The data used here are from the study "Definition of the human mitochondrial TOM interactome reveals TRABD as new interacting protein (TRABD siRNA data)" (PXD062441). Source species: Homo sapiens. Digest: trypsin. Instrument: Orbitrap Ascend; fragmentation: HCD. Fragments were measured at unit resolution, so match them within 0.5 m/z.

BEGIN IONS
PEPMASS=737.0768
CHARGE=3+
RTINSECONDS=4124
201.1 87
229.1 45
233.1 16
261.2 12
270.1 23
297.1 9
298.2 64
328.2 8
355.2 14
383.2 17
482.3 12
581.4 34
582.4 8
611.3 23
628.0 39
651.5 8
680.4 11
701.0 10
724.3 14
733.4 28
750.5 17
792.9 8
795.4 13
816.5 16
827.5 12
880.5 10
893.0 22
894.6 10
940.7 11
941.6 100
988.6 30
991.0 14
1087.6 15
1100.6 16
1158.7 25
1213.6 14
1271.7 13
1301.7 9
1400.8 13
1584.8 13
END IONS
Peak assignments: a2 at 201.1, b2 at 229.1, y2 at 298.2, b3 at 328.2, b5 at 482.3, y5 at 581.4, y5 iso1 at 582.4, b12++ at 611.3, y6 at 680.4, y13++ at 701.0, y14++ at 750.5, y7 at 816.5, y17++ at 893.0, y18++ at 941.6, y9 at 988.6, y19++ at 991.0, y10 at 1087.6, y11 at 1158.7, y12 at 1271.7, y13 at 1400.8
Best match: DIVPGDIVEIAVGDK[+8.0142]VPADIR[+10.0083]
Chance of being right: 99%
Next best: -
Mods: a heavy SILAC label on K15 and a heavy SILAC label on R21 | Elemental formula: C85[13C]12H163N19[15N]6O32 | Mass error: -1.6 ppm | Intensity explained: 66% | Backbone bonds with an ion: 14 of 20 | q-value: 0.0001 | Protein match: Sarcoplasmic/endoplasmic reticulum calcium ATPase 2 (ATP2A2, P16615) | Species: Homo sapiens | Neutral mass: 2208.209 Da | Order not fixed by the main ion series: D1-I2, D6-I7, G13-D14, P17-D19, I20-R21